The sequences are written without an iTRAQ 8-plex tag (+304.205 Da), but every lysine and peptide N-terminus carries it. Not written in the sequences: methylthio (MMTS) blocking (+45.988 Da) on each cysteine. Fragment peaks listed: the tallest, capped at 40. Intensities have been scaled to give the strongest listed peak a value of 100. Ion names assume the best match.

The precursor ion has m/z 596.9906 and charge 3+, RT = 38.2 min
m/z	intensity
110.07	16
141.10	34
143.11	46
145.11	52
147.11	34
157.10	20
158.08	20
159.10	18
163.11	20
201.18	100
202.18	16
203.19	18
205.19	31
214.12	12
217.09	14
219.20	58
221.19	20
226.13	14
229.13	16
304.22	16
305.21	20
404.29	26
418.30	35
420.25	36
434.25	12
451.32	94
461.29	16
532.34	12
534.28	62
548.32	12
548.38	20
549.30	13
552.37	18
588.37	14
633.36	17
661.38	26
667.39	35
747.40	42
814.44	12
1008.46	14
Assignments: y1 at 451.32, y3 at 667.39, b2 at 534.28, b3 at 633.36, b4 at 747.40
Peptide candidates:
- NDVNVEFSEK [very strong]
Intensity explained: 22% | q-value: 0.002 | Protein match: Protein SGT1 homolog (SUGT1, Q9Y2Z0) | Protein positions: 195-204 | Precursor neutral mass: 1787.950 Da

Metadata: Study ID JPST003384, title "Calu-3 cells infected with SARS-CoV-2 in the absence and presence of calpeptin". The sample derives from Homo sapiens. Sample details: strain: Calu-3; material: cells. Peptides were generated by digestion with trypsin. Spectra were acquired on TripleTOF 5600.